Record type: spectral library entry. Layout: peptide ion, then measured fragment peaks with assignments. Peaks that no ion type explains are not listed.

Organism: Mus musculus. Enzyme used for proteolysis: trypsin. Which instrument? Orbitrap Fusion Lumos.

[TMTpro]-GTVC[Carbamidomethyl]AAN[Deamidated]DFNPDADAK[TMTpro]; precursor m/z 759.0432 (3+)
120.080 | 64 "Imm-F"
284.123 | 24 "int PDA"
302.097 | 22 "int AN[Deamidated]D"
305.214 | 40 "tag ion"
362.235 | 14 "b1"
399.150 | 29 "int PDAD"
451.319 | 100 "y1"
460.754 | 14 "y6²⁺"
463.283 | 56 "b2"
522.356 | 87 "y2"
534.356 | 28 "a3"
562.351 | 85 "b3"
637.383 | 50 "y3"
694.387 | 27 "a4"
708.419 | 45 "y4"
722.381 | 96 "b4"
765.424 | 16 "a5"
793.418 | 83 "b5"
823.446 | 26 "y5"
920.499 | 68 "y6"
979.481 | 14 "b7"
1094.508 | 48 "b8"
Reliability: almost certain

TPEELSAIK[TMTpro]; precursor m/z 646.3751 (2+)
171.112 | 29 "a2"
181.097 | 8 "b2-H2O"
183.112 | 3 "int LS-H2O"
199.107 | 51 "b2"
201.123 | 3 "int LS"
215.139 | 4 "int EL-CO"
227.102 | 42 "int PE"
231.097 | 6 "int EE-CO"
241.081 | 7 "int EE-H2O"
243.133 | 3 "int EL"
259.092 | 15 "int EE"
300.155 | 3 "a3"
305.214 | 12 "tag ion"
310.139 | 21 "b3-H2O"
328.150 | 39 "b3"
338.134 | 3 "int PEE-H2O"
356.145 | 66 "int PEE"
429.197 | 12 "a4"
439.182 | 11 "b4-H2O"
451.319 | 100 "y1"
457.192 | 45 "b4"
469.229 | 15 "int PEEL"
542.281 | 8 "a5"
552.265 | 6 "b5-H2O"
564.403 | 54 "y2"
570.276 | 7 "b5"
635.440 | 41 "y3"
639.297 | 6 "b6-H2O"
704.461 | 6 "y4-H2O"
710.333 | 4 "b7-H2O"
722.472 | 72 "y4"
835.555 | 23 "y5"
946.588 | 4 "y6-H2O"
964.597 | 11 "y6"
1093.639 | 7 "y7"
Reliability: almost certain

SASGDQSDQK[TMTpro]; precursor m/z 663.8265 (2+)
145.060 | 8 "int SG"
159.076 | 26 "b2"
173.055 | 7 "int GD"
188.103 | 4 "int QS-CO"
198.087 | 8 "int QS-H2O"
216.098 | 11 "int QS"
228.097 | 8 "b3-H2O"
242.077 | 4 "int SGD-H2O"
244.092 | 22 "int DQ"
246.108 | 7 "b3"
260.087 | 22 "int SGD"
285.119 | 9 "b4-H2O"
301.114 | 10 "int GDQ"
305.214 | 13 "tag ion"
313.114 | 7 "int DQS-H2O"
331.124 | 10 "int DQS"
388.146 | 13 "int SGDQ"
400.146 | 9 "b5-H2O"
418.156 | 6 "b5"
446.246 | 12 "y5-H2O²⁺"
451.319 | 94 "y1"
528.204 | 4 "b6-H2O"
561.367 | 6 "y2-H2O"
562.351 | 36 "y2-NH3"
579.378 | 59 "y2"
676.394 | 3 "y3-H2O"
677.378 | 4 "y3-NH3"
694.404 | 48 "y3"
763.425 | 9 "y4-H2O"
764.409 | 8 "y4-NH3"
781.436 | 100 "y4"
891.482 | 3 "y5-H2O"
892.467 | 14 "y5-NH3"
909.494 | 11 "y5"
1024.520 | 7 "y6"
1081.542 | 5 "y7"
1168.574 | 3 "y8"
Reliability: almost certain

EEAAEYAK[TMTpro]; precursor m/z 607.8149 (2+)
115.086 | 12 "int AA-CO"
136.075 | 23 "Imm-Y"
143.081 | 23 "int AA"
173.092 | 9 "int EA-CO"
183.076 | 3 "int EA-H2O"
201.087 | 43 "int EA"
231.097 | 47 "a2"
241.081 | 46 "b2-H2O"
259.092 | 58 "b2"
272.124 | 23 "int EAA"
305.214 | 18 "tag ion"
312.118 | 100 "b3-H2O"
330.129 | 37 "b3"
346.140 | 4 "int AEY-H2O"
364.148 | 12 "int AEY"
383.156 | 16 "b4-H2O"
401.166 | 9 "b4"
451.319 | 65 "y1"
522.356 | 65 "y2"
685.419 | 38 "y3"
796.449 | 5 "y4-H2O"
Reliability: almost certain

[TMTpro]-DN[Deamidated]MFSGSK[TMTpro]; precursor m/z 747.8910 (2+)
120.080 | 60 "Imm-F"
305.214 | 100 "tag ion"
420.241 | 37 "b1"
451.319 | 56 "y1"
535.268 | 83 "b2"
538.352 | 13 "y2"
595.373 | 24 "y3"
666.307 | 23 "b3"
682.405 | 25 "y4"
829.471 | 18 "y5"
900.408 | 10 "b5"
960.511 | 33 "y6"
1075.539 | 14 "y7"
Reliability: almost certain

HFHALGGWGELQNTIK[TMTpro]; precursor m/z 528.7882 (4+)
110.071 | 14 "Imm-H"
120.080 | 14 "Imm-F"
159.091 | 19 "Imm-W"
187.071 | 6 "int GE"
211.600 | 3 "b3²⁺"
242.149 | 5 "int LQ"
247.118 | 4 "b4²⁺"
257.139 | 6 "a2"
285.134 | 12 "b2"
305.214 | 10 "tag ion"
404.182 | 17 "b3-H2O"
422.193 | 7 "b3"
451.319 | 100 "y1"
493.229 | 12 "b4"
564.403 | 34 "y2"
578.319 | 8 "a5"
606.313 | 8 "b5"
663.335 | 4 "b6"
665.450 | 7 "y3"
720.356 | 20 "b7"
762.467 | 4 "y4-NH3"
779.493 | 4 "y4"
878.442 | 13 "a8"
906.435 | 14 "b8"
963.457 | 40 "b9"
1064.504 | 11 "a10"
1092.499 | 40 "b10"
1205.581 | 7 "b11"
Reliability: almost certain